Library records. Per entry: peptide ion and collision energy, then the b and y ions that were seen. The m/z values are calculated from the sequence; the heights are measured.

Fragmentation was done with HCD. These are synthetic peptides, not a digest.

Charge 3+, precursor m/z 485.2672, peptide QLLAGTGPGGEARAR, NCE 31
175.1190	4	y1
237.1508	3	y4++
242.1499	11	b2
355.2340	6	b3
407.2199	11	y8++
435.7307	21	y9++
486.2545	14	y10++
514.7653	85	y11++
550.2838	92	y12++
606.8258	100	y13++
659.3583	1	y6
663.3679	8	y14++
813.4326	2	y8
870.4540	1	y9

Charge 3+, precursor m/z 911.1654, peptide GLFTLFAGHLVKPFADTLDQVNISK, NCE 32
147.1128	21	y1
171.1128	42	b2
234.1448	78	y2
318.1812	47	b3
347.2289	24	y3
402.2165	12	y7++
419.2289	58	b4
461.2718	61	y4
532.3130	12	b5
560.3402	15	y5
679.3813	8	b6
688.3988	41	y6
724.3750	39	y13++
788.4225	21	y14++
803.4258	44	y7
807.4399	7	b8
916.5098	29	y8
944.4988	19	b9
963.0282	16	y17++
991.5389	17	y18++
1017.5575	42	y9
1027.0575	37	y19++
1057.5829	42	b10
1086.5780	16	b20++
1100.5917	57	y20++
1132.5845	34	y10
1156.6514	55	b11
1157.1337	30	y21++
1193.1337	11	b22++
1203.6216	38	y11
1207.6576	32	y22++
1284.7463	23	b12
1350.6899	18	y12
1447.7427	100	y13
1575.8376	33	y14
1674.9061	11	y15

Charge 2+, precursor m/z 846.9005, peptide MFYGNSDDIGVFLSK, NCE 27
147.1128	12	y1
234.1448	48	y2
279.1162	100	b2
347.2289	24	y3
442.1795	15	b3
494.2973	76	y4
650.3872	61	y6
707.8461	21	y13++
763.4713	27	y7
878.4982	21	y8
993.5251	24	y9
1080.5571	36	y10
1194.6001	27	y11
1251.6216	88	y12
1414.6849	52	y13

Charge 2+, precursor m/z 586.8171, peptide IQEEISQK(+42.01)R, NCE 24
175.1190	4	y1
242.1499	61	b2
345.2245	6	y2
371.1925	14	b3
466.2458	2	y7++
473.2831	8	y3
500.2351	16	b4
530.2751	21	y8++
560.3151	49	y4
613.3192	7	b5
673.3992	22	y5
700.3512	1	b6
802.4418	23	y6
931.4843	100	y7
998.5153	1	b8
1059.5430	3	y8

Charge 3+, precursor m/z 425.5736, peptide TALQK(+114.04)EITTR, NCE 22
173.0921	42	b2
175.1190	4	y1
189.1108	3	y3++
245.6528	2	y4++
276.1666	10	y2
286.1761	11	b3
328.6899	6	b5++
377.2143	81	y3
393.2112	10	b6++
414.2347	10	b4
431.2431	24	y6++
449.7533	4	b7++
490.2984	45	y4
495.2724	18	y7++
551.8144	100	y8++
587.3329	23	y9++
619.3409	23	y5
656.3726	4	b5
785.4152	19	b6
861.4789	15	y6
898.4993	2	b7
989.5374	1	y7

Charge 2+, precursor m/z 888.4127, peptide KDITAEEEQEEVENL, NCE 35
132.1019	52	y1
244.1292	46	b2
246.1448	100	y2
357.2133	59	b3
375.1874	18	y3
458.2609	46	b4
458.7166	14	b8++
474.2558	7	y4
522.7458	18	b9++
529.2980	68	b5
587.2672	34	b10++
651.7885	14	b11++
658.3406	95	b6
787.3832	82	b7
916.4258	88	b8
1044.4844	73	b9
1173.5270	68	b10
1302.5696	64	b11
1401.6379	9	b12

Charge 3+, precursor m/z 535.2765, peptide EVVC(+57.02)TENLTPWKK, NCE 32
147.1128	15	y1
229.1183	18	b2
275.2078	19	y2
279.6736	12	y4++
330.1974	2	y5++
443.7609	3	y7++
461.2871	12	y3
508.2822	2	y8++
558.3398	100	y4
558.8060	29	y9++
638.8214	77	y10++
659.3875	30	y5
772.4716	13	y6
886.5145	23	y7
1015.5571	19	y8
1116.6047	23	y9

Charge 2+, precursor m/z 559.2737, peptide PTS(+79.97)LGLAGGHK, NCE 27
147.1128	16	y1
199.1077	39	b2
284.1717	8	y2
341.1932	5	y3
366.1061	27	b3
398.2146	29	y4
460.2235	8	y9++
469.2518	41	y5
486.2209	14	b10++
536.2116	4	b5
582.3358	17	y6
639.3573	100	y7
649.2957	2	b6
752.4413	39	y8
919.4397	35	y9
971.4346	10	b10
1020.4874	18	y10

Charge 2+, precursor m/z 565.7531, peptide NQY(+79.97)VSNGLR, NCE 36
175.1190	46	y1
243.1088	46	b2
288.2030	8	y2
345.2245	82	y3
459.2674	23	y4
486.1384	19	b3
546.2994	100	y5
645.3679	83	y6
888.3975	62	y7

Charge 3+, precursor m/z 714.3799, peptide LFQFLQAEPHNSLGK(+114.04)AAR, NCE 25
175.1190	2	y1
246.1561	1	y2
261.1598	24	b2
317.1932	3	y3
389.2183	33	b3
534.2889	7	y9++
536.2867	12	b4
582.8152	53	y10++
616.3525	8	y5
647.3365	15	y11++
649.3708	6	b5
682.8551	39	y12++
729.4366	2	y6
746.8844	41	y13++
777.4294	3	b6
803.4265	70	y14++
816.4686	5	y7
848.4665	4	b7
876.9606	100	y15++
930.5115	8	y8
940.9899	65	y16++
977.5091	2	b8
1014.5241	13	y17++
1067.5704	2	y9
1164.6232	23	y10
1293.6658	3	y11
1364.7029	3	y12

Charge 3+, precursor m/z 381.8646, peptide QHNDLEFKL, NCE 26
132.1019	16	y1
248.1010	35	b4++
260.1969	67	y2
266.1248	16	b2
380.1677	8	b3
407.2653	61	y3
495.1946	100	b4
506.7460	2	b8++
536.3079	69	y4
608.2787	25	b5
649.3920	4	y5
878.4618	4	y7

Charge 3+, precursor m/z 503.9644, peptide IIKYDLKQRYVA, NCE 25
227.1754	16	b2
382.7243	5	y6++
437.7735	1	b7++
439.2664	89	y7++
496.7798	2	y8++
508.2878	2	y4
578.3115	16	y9++
633.3607	23	b5
636.3464	12	y5
642.3589	100	y10++
698.9010	30	y11++
710.9192	2	b11++
746.4447	1	b6
764.4413	2	y6